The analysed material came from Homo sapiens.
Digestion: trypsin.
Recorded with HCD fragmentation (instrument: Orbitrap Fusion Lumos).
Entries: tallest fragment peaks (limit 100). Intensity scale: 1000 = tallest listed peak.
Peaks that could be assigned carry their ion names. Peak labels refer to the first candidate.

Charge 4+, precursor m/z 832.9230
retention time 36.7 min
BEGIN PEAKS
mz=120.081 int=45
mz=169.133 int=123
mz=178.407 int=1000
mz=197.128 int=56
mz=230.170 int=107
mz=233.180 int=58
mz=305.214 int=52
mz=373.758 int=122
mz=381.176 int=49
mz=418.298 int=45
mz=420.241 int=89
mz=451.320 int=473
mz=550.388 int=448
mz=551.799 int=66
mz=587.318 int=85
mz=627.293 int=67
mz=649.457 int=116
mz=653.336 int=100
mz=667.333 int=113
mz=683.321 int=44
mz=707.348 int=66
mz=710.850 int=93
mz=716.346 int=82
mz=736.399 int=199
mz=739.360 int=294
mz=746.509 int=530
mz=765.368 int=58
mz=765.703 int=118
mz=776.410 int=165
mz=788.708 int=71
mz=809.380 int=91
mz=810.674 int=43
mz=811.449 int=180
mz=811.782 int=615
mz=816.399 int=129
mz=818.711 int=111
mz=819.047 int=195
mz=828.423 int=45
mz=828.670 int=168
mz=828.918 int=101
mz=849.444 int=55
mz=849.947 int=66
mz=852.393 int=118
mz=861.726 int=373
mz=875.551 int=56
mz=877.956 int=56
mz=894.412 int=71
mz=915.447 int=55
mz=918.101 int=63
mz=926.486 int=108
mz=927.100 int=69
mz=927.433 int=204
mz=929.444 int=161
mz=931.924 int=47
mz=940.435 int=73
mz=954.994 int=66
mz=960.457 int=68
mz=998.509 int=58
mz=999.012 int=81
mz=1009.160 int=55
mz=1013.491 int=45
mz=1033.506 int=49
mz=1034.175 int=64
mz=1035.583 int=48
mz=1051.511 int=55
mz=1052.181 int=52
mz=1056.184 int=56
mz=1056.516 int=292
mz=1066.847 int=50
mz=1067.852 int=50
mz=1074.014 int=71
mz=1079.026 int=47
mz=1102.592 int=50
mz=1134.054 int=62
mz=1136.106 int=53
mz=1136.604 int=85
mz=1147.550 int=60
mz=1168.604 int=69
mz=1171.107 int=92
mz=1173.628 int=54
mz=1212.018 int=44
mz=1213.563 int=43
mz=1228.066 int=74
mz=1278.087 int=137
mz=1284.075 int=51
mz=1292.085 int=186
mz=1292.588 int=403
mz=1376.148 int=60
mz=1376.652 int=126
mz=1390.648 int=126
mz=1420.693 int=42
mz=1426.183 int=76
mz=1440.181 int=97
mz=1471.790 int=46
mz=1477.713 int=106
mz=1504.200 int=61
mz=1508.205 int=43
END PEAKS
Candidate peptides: unassigned
Precursor neutral mass: 3327.663 Da